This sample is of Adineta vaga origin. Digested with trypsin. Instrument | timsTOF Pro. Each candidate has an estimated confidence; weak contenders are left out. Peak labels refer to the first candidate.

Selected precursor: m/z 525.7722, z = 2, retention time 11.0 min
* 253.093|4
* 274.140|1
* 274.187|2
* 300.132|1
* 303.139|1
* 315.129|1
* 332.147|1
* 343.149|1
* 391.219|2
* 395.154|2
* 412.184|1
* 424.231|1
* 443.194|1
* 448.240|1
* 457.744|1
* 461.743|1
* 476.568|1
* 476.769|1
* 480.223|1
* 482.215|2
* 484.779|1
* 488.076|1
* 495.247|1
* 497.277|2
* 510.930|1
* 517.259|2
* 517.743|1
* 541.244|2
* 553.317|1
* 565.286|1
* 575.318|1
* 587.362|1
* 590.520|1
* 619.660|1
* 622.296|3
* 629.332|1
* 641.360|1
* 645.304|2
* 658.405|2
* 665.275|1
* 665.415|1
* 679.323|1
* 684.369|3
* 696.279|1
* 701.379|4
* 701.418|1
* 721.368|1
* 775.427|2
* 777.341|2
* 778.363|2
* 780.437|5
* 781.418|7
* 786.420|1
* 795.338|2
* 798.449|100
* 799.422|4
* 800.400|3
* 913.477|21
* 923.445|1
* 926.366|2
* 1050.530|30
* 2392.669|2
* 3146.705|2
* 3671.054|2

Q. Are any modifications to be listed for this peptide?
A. No reportable modification.

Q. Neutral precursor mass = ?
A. 1049.530 Da, from (m/z − 1.00728) × 2.

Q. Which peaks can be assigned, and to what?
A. y2 +VR 274.187 | y7 798.449 | y8 +D 913.477 | b2 +HD 253.093 | b7 777.341 | y6-17 684.369 | y7-18 780.437 | y7-17 781.418 | y7-17^2 391.219 | y8-18^2 448.240 | prec-17^2 517.259 | prec 1050.530 | internal NEA 315.129 | internal PNEA 412.184

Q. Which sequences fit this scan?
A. HDPNEALVR (highly likely)

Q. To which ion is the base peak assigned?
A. That's y7 at m/z 798.449, in other words the last 7 residues (PNEALVR), charge 1+.

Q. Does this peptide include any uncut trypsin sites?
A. No missed cleavages.